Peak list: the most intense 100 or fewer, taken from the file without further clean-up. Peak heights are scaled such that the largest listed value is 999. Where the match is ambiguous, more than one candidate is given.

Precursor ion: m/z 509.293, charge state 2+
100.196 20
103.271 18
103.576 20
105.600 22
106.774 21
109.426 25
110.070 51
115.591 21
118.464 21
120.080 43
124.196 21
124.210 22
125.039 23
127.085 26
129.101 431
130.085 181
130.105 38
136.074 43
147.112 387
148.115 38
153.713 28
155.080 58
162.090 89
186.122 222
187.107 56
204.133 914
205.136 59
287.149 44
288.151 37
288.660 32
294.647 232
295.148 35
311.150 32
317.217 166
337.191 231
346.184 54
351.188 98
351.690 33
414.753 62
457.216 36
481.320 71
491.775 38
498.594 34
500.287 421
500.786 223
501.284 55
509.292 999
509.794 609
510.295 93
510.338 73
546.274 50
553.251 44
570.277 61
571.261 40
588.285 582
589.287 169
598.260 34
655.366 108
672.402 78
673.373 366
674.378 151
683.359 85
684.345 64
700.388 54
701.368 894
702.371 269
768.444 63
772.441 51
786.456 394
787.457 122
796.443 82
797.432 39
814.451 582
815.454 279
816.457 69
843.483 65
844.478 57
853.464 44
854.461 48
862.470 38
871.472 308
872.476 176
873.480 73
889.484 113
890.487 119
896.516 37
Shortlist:
1) [Acetyl]-FRQNLLGK (probable)
PTMs: acetylation on the N-terminus
Matched intensity: 86%
Backbone bonds with an ion: 6 of 7
Protein's organism: Flavobacterium johnsoniae
Stretches of unproven order: Q3-N4
Peaks accounted for:
120.080 → imm F
129.101 → y1-H2O
130.085 → y1-NH3
130.105 → y1-H2O isotope
147.112 → y1
148.115 → y1 isotope
162.090 → a1
186.122 → y2-H2O
187.107 → y2-NH3
204.133 → y2
205.136 → y2 isotope
294.647 → b4^2+
295.148 → b4^2+ isotope
317.217 → y3
346.184 → b2
351.188 → b5^2+
351.690 → b5^2+ isotope
414.753 → y7^2+
457.216 → b3-NH3
500.287 → precursor-H2O^2+
500.786 → precursor-H2O^2+ isotope
501.284 → precursor-H2O^2+ 2nd isotope
509.292 → precursor^2+
509.794 → precursor^2+ isotope
510.295 → precursor^2+ 2nd isotope
570.277 → b4-H2O
571.261 → b4-NH3
588.285 → b4
589.287 → b4 isotope
655.366 → y6-NH3
672.402 → y6
673.373 → a5
674.378 → a5 isotope
683.359 → b5-H2O
684.345 → b5-NH3
701.368 → b5
702.371 → b5 isotope
786.456 → a6
787.457 → a6 isotope
796.443 → b6-H2O
797.432 → b6-NH3
814.451 → b6
815.454 → b6 isotope
816.457 → b6 2nd isotope
843.483 → a7
853.464 → b7-H2O
854.461 → b7-H2O isotope
871.472 → b7
872.476 → b7 isotope
873.480 → b7 2nd isotope

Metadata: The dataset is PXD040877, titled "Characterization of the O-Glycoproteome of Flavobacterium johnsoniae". Material from Flavobacterium johnsoniae UW101 was analysed. Experimental condition: strain: UW101; material: soluble fraction; extract: SDS-PAGE gel bands, trypsin digest. Peptides were generated by digestion with trypsin. Data were collected on Orbitrap Fusion Lumos.